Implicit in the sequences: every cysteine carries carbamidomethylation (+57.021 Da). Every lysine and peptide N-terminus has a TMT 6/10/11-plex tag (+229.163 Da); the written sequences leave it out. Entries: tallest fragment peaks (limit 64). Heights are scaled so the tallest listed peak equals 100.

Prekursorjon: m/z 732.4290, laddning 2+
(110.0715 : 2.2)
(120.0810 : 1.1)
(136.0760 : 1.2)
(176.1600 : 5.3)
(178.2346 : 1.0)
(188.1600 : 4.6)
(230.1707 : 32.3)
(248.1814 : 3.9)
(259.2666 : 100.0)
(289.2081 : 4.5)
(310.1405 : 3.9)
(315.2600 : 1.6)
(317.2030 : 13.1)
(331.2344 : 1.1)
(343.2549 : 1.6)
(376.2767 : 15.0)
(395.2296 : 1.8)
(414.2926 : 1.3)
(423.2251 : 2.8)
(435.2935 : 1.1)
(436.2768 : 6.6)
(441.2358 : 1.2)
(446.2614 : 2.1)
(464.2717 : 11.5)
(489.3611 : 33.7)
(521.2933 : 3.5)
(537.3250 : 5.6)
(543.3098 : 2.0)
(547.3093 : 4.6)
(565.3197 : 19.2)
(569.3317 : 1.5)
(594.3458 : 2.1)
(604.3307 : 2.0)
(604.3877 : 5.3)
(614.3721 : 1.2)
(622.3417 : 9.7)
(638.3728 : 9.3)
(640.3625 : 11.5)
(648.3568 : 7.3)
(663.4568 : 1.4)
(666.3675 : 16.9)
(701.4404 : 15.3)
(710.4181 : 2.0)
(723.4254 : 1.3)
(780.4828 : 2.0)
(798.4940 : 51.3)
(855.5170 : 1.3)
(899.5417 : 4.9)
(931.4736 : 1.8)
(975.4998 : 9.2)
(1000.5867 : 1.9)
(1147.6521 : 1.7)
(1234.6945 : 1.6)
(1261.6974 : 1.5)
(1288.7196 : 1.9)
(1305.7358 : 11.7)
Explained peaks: y1 (376.28) | y2 (489.36) | y3 (604.39) | y4 (701.44) | y5 (798.49) | y6 (899.54) | y7 (1000.59) | y8 (1147.65) | b1 (317.20) | b2 (464.27) | b3 (565.32) | b4 (666.37) | b7 (975.50) | b2-H2O (446.26) | b3-H2O (547.31) | b4-H2O (648.36) | a1 (289.21) | a2 (436.28) | a3 (537.33) | a4 (638.37) | precursor-H2O++ (723.43) | int(PPN(deam)) (310.14) | int(PPN(deam)L) (423.23) | immonium F (120.08) | tag ion (230.17)
Proposed peptides:
* SFTTPPN(deam)LK	near certain
Mods: deamidation on N7; Share of listed intensity explained: 60%; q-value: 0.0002; Protein match: Negative regulator of genetic competence ClpC/MecB (clpC, P37571); Protein's organism: Bacillus subtilis; Measured neutral mass: 1462.843 Da; Residues the ladder does not order: none

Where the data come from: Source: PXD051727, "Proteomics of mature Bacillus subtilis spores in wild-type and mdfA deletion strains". The sample originates from Bacillus subtilis PY79. Cleavage enzyme: trypsin. The peptides were measured on Orbitrap Fusion.